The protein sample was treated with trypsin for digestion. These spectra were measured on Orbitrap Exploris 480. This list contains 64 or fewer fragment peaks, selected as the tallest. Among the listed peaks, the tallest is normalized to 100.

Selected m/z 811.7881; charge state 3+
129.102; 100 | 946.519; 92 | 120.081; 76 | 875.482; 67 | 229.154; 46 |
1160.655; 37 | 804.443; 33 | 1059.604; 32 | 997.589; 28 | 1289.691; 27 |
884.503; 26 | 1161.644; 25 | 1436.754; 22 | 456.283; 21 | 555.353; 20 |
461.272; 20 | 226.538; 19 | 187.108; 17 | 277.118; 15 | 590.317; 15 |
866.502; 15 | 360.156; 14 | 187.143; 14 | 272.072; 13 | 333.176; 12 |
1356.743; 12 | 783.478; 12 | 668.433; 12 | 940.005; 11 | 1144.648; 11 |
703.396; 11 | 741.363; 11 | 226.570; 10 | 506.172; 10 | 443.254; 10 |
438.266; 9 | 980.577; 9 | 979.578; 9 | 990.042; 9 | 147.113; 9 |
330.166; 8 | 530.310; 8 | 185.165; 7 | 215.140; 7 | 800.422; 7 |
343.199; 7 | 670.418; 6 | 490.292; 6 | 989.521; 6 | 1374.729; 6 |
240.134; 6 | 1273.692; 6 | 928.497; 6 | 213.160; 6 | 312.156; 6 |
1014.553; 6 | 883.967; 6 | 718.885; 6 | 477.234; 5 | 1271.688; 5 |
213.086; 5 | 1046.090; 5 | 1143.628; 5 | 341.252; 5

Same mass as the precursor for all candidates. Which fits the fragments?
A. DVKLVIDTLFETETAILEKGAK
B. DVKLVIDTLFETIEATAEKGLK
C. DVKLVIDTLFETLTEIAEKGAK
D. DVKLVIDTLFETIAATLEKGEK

The answer is DVKLVIDTLFETIAATLEKGEK, option D.

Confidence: firm, 99%
What each peak is:
y1: 147.113
y3: 333.176
y4: 461.272
y5: 590.317
y6: 703.396
y7: 804.443
y8: 875.482
y9: 946.519
y10: 1059.604
y10 2+: 530.310
y11: 1160.655
y12: 1289.691
y13: 1436.754
y13 2+: 718.885
y17 2+: 940.005
y18 2+: 989.521
y19 2+: 1046.090
b3: 343.199
b4: 456.283
b5: 555.353
b6: 668.433
b8: 884.503
b9: 997.589
b10: 1144.648
b11: 1273.692
b12: 1374.729
y1-H2O: 129.102
y4-H2O: 443.254
y9-H2O: 928.497
y11-NH3: 1143.628
y12-H2O: 1271.688
b4-H2O: 438.266
b8-H2O: 866.502
b9-H2O: 979.578
b9-NH3: 980.577
b9-H2O 2+: 490.292
b12-H2O: 1356.743
a2: 187.108
internal LV-CO: 185.165
internal TL-CO: 187.143
internal LV: 213.160
internal TL: 215.140
internal FE: 277.118
internal IDT-H2O: 312.156
internal IDT: 330.166
internal VKL: 341.252
internal DTLF: 477.234
F immonium: 120.081